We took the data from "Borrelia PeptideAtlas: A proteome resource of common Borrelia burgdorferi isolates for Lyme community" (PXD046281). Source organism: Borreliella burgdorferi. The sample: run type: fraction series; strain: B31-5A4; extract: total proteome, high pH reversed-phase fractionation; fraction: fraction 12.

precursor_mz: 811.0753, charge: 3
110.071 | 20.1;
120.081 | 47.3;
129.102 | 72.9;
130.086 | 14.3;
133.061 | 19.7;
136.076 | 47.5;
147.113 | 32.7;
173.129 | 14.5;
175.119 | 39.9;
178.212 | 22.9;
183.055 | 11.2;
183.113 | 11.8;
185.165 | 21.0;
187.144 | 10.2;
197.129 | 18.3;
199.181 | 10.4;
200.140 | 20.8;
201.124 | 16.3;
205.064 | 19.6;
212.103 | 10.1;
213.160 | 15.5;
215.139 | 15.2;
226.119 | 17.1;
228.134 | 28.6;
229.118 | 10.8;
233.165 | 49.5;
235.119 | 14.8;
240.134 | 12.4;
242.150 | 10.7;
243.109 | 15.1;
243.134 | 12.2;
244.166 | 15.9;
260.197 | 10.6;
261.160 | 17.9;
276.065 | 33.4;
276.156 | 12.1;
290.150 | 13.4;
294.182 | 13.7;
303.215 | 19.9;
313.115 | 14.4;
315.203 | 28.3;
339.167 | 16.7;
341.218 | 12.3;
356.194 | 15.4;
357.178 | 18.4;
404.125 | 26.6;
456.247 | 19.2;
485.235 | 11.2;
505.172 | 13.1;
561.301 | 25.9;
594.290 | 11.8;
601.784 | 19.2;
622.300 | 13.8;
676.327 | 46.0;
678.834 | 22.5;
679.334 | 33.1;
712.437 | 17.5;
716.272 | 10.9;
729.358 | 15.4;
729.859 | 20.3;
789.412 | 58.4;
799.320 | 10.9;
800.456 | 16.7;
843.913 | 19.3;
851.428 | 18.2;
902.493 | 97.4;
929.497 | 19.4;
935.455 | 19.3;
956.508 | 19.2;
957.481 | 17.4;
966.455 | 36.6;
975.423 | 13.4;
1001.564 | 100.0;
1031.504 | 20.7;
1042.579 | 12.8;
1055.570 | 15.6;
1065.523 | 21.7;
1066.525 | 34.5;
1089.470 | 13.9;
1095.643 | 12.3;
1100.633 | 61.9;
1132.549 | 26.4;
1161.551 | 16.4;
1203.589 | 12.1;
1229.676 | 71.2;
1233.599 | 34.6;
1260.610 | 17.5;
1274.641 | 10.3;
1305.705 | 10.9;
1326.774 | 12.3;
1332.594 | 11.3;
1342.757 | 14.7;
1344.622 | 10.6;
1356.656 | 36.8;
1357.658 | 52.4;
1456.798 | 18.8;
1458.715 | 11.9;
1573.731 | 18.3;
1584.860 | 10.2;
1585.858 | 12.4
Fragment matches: y1 (175.119) | y2 (303.215) | y4 (561.301) | y5 (676.327) | y6 (789.412) | y7 (902.493) | y8 (1001.564) | y9 (1100.633) | y10 (1229.676) | y11 (1342.757) | y12 (1456.798) | y13 (1584.860) | b2 (205.064) | b5 (505.172) | b9 (975.423) | b10 (1089.470) | b4-64 (313.115) | b7-18 (716.272) | internal NLE-18 (339.167) | internal IQN (356.194) | internal NLE (357.178) | internal NLEV (456.247) | internal QNLE (485.235) | y13 isotope (1585.858)
Hits:
#1 M(+15.99)GGN(+0.98)QQTIQNLEVVLIDEEKR [fairly high]
#2 M(+15.99)GGNQ(+0.98)QTIQNLEVVLIDEEKR [very low]
Too few site-determining ions to place the modification firmly.
Modified residues: oxidation on M1 and deamidation on N4; Elemental formula: C101H171N29O38S; Calculated mass: 2430.2061 Da; Error: -0.8 ppm; Explained intensity: 33%; Backbone bonds with an ion: 14 of 20; Observed mass: 2430.204 Da; Residues whose order the peaks leave open: M1-G2, G3-Q5, Q6-I8